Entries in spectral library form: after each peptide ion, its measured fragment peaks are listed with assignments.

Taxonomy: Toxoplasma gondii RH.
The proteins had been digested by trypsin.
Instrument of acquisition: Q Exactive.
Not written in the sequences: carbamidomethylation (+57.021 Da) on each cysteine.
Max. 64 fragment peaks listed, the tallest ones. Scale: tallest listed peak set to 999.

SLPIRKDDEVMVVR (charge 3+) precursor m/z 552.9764
120.081 [71]
128.107 [62]
129.102 [173]
130.065 [60]
130.087 [40]
136.076 [393]
143.119 [45]
147.113 [57]
158.093 [40] y1-17
159.092 [33]
173.129 [999] a2
175.119 [234] y1
183.149 [72]
197.129 [124]
201.124 [88] b2
202.086 [42]
215.140 [71]
225.124 [114]
231.116 [30] VM internal
233.092 [92]
241.083 [31]
242.150 [61]
243.134 [50]
251.103 [48]
257.161 [39] y2-17
259.092 [68]
261.087 [123]
265.119 [412]
274.188 [45] y2
278.113 [64]
293.113 [700]
344.193 [57]
354.164 [49]
363.201 [55]
367.246 [29] PIR internal
372.177 [47]
373.256 [93] y3
422.156 [403]
427.724 [63]
463.262 [81] b8^2+
475.236 [33]
477.259 [60]
486.274 [65] y12^3+
486.938 [38]
504.298 [242] y4
543.289 [30]
603.366 [113] y5
610.372 [44] PIRKD internal
633.331 [38]
644.371 [29]
680.374 [50] y11^2+
717.363 [38]
720.396 [55] y12-17^2+
725.398 [99] PIRKDD internal
726.390 [34]
728.902 [678] y12^2+
732.409 [124] y6
775.408 [35]
828.388 [44]
847.438 [64] y7
848.430 [29]
854.436 [67]
953.501 [29]
1090.546 [37]
Probability: 99%

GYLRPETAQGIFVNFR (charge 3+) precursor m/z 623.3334
129.103 [276]
136.076 [687] imm. Y
143.118 [61]
147.113 [46]
158.092 [63] y1-17
159.092 [140]
173.128 [41]
175.119 [421] y1
185.165 [206]
187.108 [41]
187.145 [52]
193.098 [237] a2
199.108 [56] PE-28 internal
201.124 [125]
210.026 [46]
213.160 [48]
219.149 [172] FV-28 internal
221.094 [45] b2
227.103 [165] PE internal
247.143 [46] FV internal
305.158 [90] y2-17
361.188 [56] FVN internal
389.254 [108]
419.203 [55] y3-17
436.231 [331] y3
470.023 [224]
484.326 [208]
488.035 [664]
490.276 [181] b4
508.261 [110]
535.298 [407] y4
575.331 [111]
606.315 [119]
682.369 [999] y5
716.372 [133] b6
758.322 [198]
789.421 [60] a7
791.417 [63]
795.446 [119] y6
796.442 [133]
817.415 [131] b7
829.390 [131]
847.497 [155]
852.474 [503] y7
857.393 [145]
860.459 [149] a8
888.461 [266] b8
889.452 [58]
905.475 [227]
980.521 [112] y8
988.511 [54]
1016.508 [149] b9
1033.524 [228]
1045.527 [99]
1073.537 [372] b10
1158.620 [50]
Probability: 99%